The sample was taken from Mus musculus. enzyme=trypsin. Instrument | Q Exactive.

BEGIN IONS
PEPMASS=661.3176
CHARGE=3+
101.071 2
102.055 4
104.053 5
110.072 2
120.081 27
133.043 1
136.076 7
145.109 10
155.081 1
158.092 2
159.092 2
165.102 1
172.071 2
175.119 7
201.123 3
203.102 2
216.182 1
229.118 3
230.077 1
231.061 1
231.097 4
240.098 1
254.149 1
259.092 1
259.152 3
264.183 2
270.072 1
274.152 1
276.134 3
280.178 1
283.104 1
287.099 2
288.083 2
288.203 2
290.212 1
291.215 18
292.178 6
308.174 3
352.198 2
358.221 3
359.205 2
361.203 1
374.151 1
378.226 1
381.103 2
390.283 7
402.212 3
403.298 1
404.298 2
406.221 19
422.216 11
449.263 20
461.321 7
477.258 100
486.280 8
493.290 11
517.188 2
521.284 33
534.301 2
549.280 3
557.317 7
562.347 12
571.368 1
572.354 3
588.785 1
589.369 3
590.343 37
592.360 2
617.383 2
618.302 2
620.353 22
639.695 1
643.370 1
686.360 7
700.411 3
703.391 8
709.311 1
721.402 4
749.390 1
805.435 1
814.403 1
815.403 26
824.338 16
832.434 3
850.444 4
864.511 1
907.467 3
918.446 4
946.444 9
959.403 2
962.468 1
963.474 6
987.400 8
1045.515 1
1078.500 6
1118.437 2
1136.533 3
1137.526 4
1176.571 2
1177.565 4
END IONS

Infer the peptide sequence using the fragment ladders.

A neutral mass of 1980.931 Da follows from the precursor at m/z 661.3176 with charge 3+.

y ladder, starting at 19.018 for water plus a proton, read from the C-terminus:
y1 291.215: +272.197 = K(+144.10)
y2 390.283: +99.068 = V
y3 461.321: +71.038 = A
y(n) 864.511: +403.190 = an unassigned stretch
How far from the last y ion to MH+? 1117.43 = an unassigned stretch

Start at 1.007 (a proton) and follow the b series from the N-terminus:
b1 274.152: +273.145 = E with the terminal +144.10
b2 402.212: +128.060 = Q
b3 549.280: +147.068 = F
b4 709.311: +160.031 = C(+57.02)
b5 824.338: +115.027 = D
b6 987.400: +163.062 = Y
b7 1118.437: +131.037 = M

Together the steps give [iTRAQ4plex]-EQFC[Carbamidomethyl]DYM{403.190}AVK[iTRAQ4plex], with each open stretch written as its mass.

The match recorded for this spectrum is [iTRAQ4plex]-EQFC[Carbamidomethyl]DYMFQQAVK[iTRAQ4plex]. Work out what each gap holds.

403.190 = FQQ (calculated 403.186)
Peptide mass: 1980.932 Da (calculated).

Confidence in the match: secure
Fragment matches:
291.215	y1
390.283	y2
461.321	y3
864.511	y6
274.152	b1
402.212	b2
549.280	b3
709.311	b4
824.338	b5
987.400	b6
1118.437	b7
571.368	y4-H2O
572.354	y4-NH3
700.411	y5-NH3
521.284	a3
959.403	a6
101.071	immonium Q
102.055	immonium E
104.053	immonium M
120.081	immonium F
133.043	immonium C(cam)
136.076	immonium Y
145.109	intact tag